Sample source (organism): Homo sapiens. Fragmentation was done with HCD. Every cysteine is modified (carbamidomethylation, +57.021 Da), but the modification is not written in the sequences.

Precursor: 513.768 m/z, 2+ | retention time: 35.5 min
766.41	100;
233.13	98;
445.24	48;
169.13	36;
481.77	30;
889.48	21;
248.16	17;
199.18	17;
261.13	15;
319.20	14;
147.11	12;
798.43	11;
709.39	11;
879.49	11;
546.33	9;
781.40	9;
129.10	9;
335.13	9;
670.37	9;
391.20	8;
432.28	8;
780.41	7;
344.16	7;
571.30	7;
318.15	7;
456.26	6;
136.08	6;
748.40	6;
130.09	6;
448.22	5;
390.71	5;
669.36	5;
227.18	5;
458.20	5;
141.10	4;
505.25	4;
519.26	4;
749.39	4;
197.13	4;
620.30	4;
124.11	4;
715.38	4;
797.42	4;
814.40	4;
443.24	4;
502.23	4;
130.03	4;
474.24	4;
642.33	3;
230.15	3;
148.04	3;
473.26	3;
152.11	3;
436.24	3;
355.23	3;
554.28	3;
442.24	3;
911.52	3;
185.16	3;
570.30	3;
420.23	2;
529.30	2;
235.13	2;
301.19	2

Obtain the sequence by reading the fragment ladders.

The precursor at m/z 513.768 with charge 2+ has a neutral mass of 1025.521 Da.

Reading from the C-terminal end, the y series starts at water plus a proton (19.018):
y1 147.11: +128.09 = K
y2 248.16: +101.05 = T
y3 319.20: +71.04 = A
y4 432.28: +113.08 = L/I
y5 546.33: +114.05 = N
y6 709.39: +163.06 = Y
y7 766.41: +57.02 = G
y8 879.49: +113.08 = L/I
The last y ion falls 147.04 short of MH+, which corresponds to M(+15.99)

With a proton (1.007) as the starting point, the b ladder from the N-terminus reads:
b2 261.13: +260.12 = tentatively L/I + M(+15.99), or P + Y, order unknown
b3 318.15: +57.02 = G

Match = M(+15.99)IGYNLATK, mass (calc.) = 1025.522 Da. Telling L from I takes more than these masses.

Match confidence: 0.99
Fragment ions: 129.10 (y1-H2O) | 130.09 (y1-NH3) | 136.08 (imm Y) | 147.11 (y1) | 197.13 (b2-CH4SO) | 230.15 (y2-H2O) | 233.13 (a2) | 248.16 (y2) | 261.13 (b2) | 301.19 (y3-H2O) | 318.15 (b3) | 319.20 (y3) | 335.13 (int GYN) | 432.28 (y4) | 448.22 (int IGYN) | 481.77 (precursor-CH4SO++) | 505.25 (precursor-NH3++) | 529.30 (y5-NH3) | 546.33 (y5) | 709.39 (y6) | 715.38 (b7-CH4SO) | 748.40 (y7-H2O) | 766.41 (y7) | 879.49 (y8)